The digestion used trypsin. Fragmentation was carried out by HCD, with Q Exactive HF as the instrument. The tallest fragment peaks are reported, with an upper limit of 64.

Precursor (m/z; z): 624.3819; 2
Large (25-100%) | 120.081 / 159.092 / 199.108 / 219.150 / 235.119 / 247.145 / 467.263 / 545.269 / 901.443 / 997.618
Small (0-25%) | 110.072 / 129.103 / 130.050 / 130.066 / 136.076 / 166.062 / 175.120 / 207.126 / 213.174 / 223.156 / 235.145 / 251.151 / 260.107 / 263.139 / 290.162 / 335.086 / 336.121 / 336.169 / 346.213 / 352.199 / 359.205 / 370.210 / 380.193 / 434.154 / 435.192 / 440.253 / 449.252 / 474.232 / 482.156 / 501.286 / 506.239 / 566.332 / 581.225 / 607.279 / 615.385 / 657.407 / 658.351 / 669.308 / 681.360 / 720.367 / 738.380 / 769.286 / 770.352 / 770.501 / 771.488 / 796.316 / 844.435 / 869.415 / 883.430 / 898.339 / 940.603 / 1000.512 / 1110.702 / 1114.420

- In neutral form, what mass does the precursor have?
  1246.749 Da [(m/z − 1.00728) × 2].

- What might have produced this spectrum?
  * HLGGILAIANIR: 99%

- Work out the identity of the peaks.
  - 997.618: y10
- 251.151: b2
- 223.156: a2
- 110.072: immonium H
- 1110.702: y11
- 175.120: y1
- 940.603: y9
- 657.407: y6
- 615.385: p-H2O^2+
- 290.162: b3-H2O

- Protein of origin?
  Prolyl endopeptidase isoform X1 (LOC101886774, A0AC58I1G7), residues 493 to 504.

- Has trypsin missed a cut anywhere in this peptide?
  No missed sites.

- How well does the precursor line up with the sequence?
  Since the calculated m/z is 624.3828, the error works out to -1.4 ppm.